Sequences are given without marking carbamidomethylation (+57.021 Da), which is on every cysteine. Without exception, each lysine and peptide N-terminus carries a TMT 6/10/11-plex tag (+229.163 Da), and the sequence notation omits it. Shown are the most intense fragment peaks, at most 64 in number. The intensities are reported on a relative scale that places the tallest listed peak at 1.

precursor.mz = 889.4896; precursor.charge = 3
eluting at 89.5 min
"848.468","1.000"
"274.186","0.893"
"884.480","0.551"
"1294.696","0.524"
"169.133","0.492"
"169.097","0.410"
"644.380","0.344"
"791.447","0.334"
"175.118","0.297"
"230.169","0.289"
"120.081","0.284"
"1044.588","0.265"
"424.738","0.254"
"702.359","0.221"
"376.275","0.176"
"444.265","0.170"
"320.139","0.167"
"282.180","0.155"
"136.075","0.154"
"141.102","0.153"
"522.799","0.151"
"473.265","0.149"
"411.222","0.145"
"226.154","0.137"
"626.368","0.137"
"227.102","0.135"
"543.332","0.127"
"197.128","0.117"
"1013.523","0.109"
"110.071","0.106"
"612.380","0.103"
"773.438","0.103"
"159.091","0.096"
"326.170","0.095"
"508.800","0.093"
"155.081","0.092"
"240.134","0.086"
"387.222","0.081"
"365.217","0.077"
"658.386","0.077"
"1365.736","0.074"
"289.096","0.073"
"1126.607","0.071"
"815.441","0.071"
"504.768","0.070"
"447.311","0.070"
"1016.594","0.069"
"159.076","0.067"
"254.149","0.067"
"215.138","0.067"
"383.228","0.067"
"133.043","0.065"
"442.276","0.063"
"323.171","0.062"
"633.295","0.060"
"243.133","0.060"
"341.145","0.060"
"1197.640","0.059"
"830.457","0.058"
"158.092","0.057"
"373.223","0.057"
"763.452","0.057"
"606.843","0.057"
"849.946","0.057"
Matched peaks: 120.08 (immonium F); 141.10 (int AP-CO); 155.08 (int GP); 158.09 (y1-NH3); 159.08 (int SA); 169.10 (int AP); 169.13 (int PV-CO); 175.12 (y1); 197.13 (int PV); 215.14 (int LE-CO); 227.10 (int EP); 230.17 (cleaved tag); 240.13 (int AAP); 243.13 (int LE); 254.15 (int GPV); 274.19 (y2); 282.18 (int PAL); 326.17 (int PEV); 383.23 (int PVVS); 411.22 (int PALE); 444.27 (b2); 543.33 (b3); 626.37 (b4-H2O); 644.38 (b4); 658.39 (y6); 763.45 (a5); 773.44 (b5-H2O); 791.45 (b5); 830.46 (b6-H2O); 848.47 (b6); 884.48 (y8); 1013.52 (y9); 1016.59 (a8); 1044.59 (b8); 1126.61 (y10); 1197.64 (y11); 1294.70 (y12); 1365.74 (y13)
Rank 1: VDVTFGPVVSAAPALEPEVLGDVR, 99%
Intensity explained: 75%; Backbone bonds with an ion: 15 of 23; Protein match: HAUS augmin-like complex subunit 5 (Haus5, Q9D786); Species: Mus musculus

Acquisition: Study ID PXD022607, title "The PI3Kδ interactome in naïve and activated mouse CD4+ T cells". Sample species: Mus musculus. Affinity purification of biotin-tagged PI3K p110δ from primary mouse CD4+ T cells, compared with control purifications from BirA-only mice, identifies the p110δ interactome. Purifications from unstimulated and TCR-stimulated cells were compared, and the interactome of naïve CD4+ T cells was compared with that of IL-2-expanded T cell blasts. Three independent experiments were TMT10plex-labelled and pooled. Conditions of this sample: material: CD4+ T cell blasts; extract: streptavidin affinity purification; mixed: p110δ-AviTag vs control pull-down, unstimulated vs TCR-stimulated. Cleaved with trypsin. Note that the data were acquired on Q Exactive Plus with HCD fragmentation.